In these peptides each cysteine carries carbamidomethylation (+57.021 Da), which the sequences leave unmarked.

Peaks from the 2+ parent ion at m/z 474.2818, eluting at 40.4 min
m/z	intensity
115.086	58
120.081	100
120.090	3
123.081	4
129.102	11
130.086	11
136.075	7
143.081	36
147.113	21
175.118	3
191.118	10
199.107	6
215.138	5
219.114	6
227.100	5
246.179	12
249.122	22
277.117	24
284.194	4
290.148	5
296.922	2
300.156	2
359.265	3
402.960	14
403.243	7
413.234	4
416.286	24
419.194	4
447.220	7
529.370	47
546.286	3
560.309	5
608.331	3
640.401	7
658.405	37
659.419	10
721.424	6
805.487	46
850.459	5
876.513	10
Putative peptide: AAFEIGLVK - firm
Modified residues: none
Calculated monoisotopic mass: 946.5488 Da
Error: +0.3 ppm
Explained intensity: 86%
Cleavages seen: 8 of 8
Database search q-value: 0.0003
Source protein: Benzaldehyde dehydrogenase YfmT (yfmT, O06478)
Species: Bacillus subtilis
Measured neutral mass: 946.549 Da
Fragment assignments: a2 at 115.086, F immonium at 120.081, y1-H2O at 129.102, y1-NH3 at 130.086, b2 at 143.081, y1 at 147.113, internal-AF-CO at 191.118, internal-AF at 219.114, y2 at 246.179, internal-FE-CO at 249.122, internal-FE at 277.117, internal-IGL at 284.194, b3 at 290.148, internal-EIG at 300.156, y3 at 359.265, y7++ at 403.243, y4 at 416.286, b4 at 419.194, internal-FEIG at 447.220, y5 at 529.370, y6-H2O at 640.401, y6 at 658.405, y7 at 805.487, y8 at 876.513

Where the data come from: Biological source: Bacillus subtilis. The study compares the proteome of Bacillus subtilis grown in two biofilm modes, pellicle biofilm and swarming, and the bacterial response to cerium oxide and SiO2 nanoparticles at high and low concentrations in each mode. Shotgun proteomics was used to find differences linked to growth mode, such as sporulation, and to nanoparticle exposure, such as iron homeostasis. Cell pellets lysed in urea/CTAB buffer, proteins embedded in photopolymerised polyacrylamide plugs, reduced, alkylated, in-gel trypsin digestion; nanoLC C18 (nanoACQUITY) coupled to Q Exactive Plus, positive mode, top-10 data-dependent HCD. Proteolysis was carried out with trypsin.